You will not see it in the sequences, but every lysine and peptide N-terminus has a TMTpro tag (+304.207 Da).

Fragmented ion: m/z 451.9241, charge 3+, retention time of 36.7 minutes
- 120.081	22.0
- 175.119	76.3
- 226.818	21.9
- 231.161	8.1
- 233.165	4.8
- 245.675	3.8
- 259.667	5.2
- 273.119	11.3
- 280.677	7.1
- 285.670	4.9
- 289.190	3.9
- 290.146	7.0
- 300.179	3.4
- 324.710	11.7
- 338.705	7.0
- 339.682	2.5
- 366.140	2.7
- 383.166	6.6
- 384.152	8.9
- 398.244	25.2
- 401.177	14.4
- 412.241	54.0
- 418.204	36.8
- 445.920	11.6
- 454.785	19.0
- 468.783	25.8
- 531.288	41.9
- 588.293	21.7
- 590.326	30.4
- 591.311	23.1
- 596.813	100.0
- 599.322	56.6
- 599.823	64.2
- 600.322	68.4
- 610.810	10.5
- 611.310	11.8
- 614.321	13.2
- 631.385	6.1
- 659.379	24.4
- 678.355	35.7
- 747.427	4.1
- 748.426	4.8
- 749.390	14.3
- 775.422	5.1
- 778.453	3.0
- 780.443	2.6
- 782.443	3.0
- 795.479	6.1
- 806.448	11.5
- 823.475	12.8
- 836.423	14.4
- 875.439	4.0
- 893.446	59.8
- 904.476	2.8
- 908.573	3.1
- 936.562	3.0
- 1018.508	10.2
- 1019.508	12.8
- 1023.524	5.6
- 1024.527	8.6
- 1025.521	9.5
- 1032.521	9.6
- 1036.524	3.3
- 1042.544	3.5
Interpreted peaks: 175.119 y1 +R, 290.146 y2 +D, 418.204 y3 +Q, 531.288 y4 +I, 678.355 y5 +F, 339.682 y5++, 749.390 y6 +A, 836.423 y7 +S, 893.446 y8 +G, 231.161 b1++ +R, 338.705 b4++ +GSA, 823.475 b5 +F, 412.241 b5++, 936.562 b6 +I, 468.783 b6++, 590.326 b8++ +QD, 273.119 y2-NH3, 401.177 y3-NH3, 875.439 y8-H2O, 659.379 b4-NH3, 806.448 b5-NH3, 795.479 a5, 445.920 p-H2O+++, 120.081 immonium F
Assignment: RGSAFIQDR
Probability: 99%
Modified residues: only the fixed ones
Chemical formula: C52[13C]7H97N17[15N]2O17
Precursor mass error: +1.4 ppm
Intensity explained: 47%
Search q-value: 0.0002
Species: Bdellovibrio bacteriovorus
Order not fixed by the main ion series: none

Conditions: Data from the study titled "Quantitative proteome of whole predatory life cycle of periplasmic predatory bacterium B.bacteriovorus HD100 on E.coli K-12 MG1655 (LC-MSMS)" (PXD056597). The sample was prepared from Bdellovibrio bacteriovorus HD100. Sample details: strain: HD100 and K-12 MG1655; material: cell pellet; genotype: wild type; medium: Ca/HEPES buffer. Proteins were digested with trypsin. Spectrometer: Orbitrap Fusion Lumos.